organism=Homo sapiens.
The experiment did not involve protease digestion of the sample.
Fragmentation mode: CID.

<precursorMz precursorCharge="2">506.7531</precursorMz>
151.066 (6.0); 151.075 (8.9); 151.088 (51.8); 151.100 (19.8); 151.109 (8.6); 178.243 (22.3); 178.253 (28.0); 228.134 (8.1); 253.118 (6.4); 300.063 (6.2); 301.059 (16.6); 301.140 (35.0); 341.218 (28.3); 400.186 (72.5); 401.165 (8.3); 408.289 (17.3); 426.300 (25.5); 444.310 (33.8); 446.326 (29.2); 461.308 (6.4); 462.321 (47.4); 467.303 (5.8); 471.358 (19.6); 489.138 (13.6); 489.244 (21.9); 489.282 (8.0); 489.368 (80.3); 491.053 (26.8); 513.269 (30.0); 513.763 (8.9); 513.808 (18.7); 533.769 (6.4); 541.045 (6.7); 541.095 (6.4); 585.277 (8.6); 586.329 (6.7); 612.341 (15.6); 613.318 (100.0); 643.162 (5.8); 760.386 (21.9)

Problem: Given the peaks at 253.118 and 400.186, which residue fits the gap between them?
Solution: The interval measures 147.068 and matches phenylalanine (F), residue mass 147.068.

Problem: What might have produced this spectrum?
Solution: AEAEVLFSF - 99%

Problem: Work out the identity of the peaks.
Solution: 253.12 = y2, 400.19 = y3, 513.27 = y4, 612.34 = y5, 401.17 = b4, 613.32 = b6, 760.39 = b7

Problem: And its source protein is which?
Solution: PAX-interacting protein 1 (PAXIP1, Q6ZW49), residues 950 to 958.